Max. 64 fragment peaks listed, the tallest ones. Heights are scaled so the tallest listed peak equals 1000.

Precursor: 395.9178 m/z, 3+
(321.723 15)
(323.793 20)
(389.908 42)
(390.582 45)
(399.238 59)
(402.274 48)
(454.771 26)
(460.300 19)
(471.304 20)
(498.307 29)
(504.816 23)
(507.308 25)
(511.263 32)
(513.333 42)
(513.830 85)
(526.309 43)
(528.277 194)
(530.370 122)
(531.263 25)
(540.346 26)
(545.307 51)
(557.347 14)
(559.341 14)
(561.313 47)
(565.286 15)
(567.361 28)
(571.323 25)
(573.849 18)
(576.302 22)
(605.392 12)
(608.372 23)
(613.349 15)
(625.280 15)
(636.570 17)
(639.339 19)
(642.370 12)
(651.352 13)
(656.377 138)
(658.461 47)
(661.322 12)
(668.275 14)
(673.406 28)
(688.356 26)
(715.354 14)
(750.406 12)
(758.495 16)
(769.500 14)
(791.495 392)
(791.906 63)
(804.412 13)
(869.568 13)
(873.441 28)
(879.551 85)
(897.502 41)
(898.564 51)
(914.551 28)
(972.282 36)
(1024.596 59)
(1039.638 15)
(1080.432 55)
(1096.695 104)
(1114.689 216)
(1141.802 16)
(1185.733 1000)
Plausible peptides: {"RELEKKLKAA": 0.99}
Modifications: none | Calculated monoisotopic mass: 1184.7241 Da | Error: +6.3 ppm | Explained intensity: 49% | Cleavages seen: 6 of 9 | Protein: Meiosis-specific nuclear structural protein 1 (MNS1, Q8NEH6) | Taxon: Homo sapiens | Measured neutral mass: 1184.732 Da
Fragment ions:
(321.723 15) unassigned
(323.793 20) unassigned
(389.908 42) unassigned
(390.582 45) unassigned
(399.238 59) b3
(402.274 48) y4
(454.771 26) unassigned
(460.300 19) unassigned
(471.304 20) unassigned
(498.307 29) unassigned
(504.816 23) b8-NH3(2+)
(507.308 25) unassigned
(511.263 32) unassigned
(513.333 42) b8(2+)
(513.830 85) unassigned
(526.309 43) unassigned
(528.277 194) b4
(530.370 122) y5
(531.263 25) unassigned
(540.346 26) unassigned
(545.307 51) unassigned
(557.347 14) unassigned
(559.341 14) unassigned
(561.313 47) unassigned
(565.286 15) unassigned
(567.361 28) unassigned
(571.323 25) unassigned
(573.849 18) unassigned
(576.302 22) unassigned
(605.392 12) unassigned
(608.372 23) unassigned
(613.349 15) unassigned
(625.280 15) unassigned
(636.570 17) unassigned
(639.339 19) unassigned
(642.370 12) unassigned
(651.352 13) unassigned
(656.377 138) b5
(658.461 47) y6
(661.322 12) unassigned
(668.275 14) unassigned
(673.406 28) unassigned
(688.356 26) unassigned
(715.354 14) unassigned
(750.406 12) unassigned
(758.495 16) unassigned
(769.500 14) y7-H2O
(791.495 392) unassigned
(791.906 63) unassigned
(804.412 13) unassigned
(869.568 13) unassigned
(873.441 28) unassigned
(879.551 85) b7-H2O
(897.502 41) unassigned
(898.564 51) unassigned
(914.551 28) unassigned
(972.282 36) unassigned
(1024.596 59) unassigned
(1039.638 15) unassigned
(1080.432 55) unassigned
(1096.695 104) b9
(1114.689 216) unassigned
(1141.802 16) unassigned
(1185.733 1000) parent

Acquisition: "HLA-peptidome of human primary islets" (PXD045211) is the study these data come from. Sample source (organism): Homo sapiens. Sample details: material: pancreatic islets; clinical group: non-diabetic donor; treatment: none (untreated); extract: HLA class I-bound peptides (W6/32 immunoprecipitation). These peptides were analyzed without prior protease digestion. Measurements were performed with timsTOF SCP as the instrument.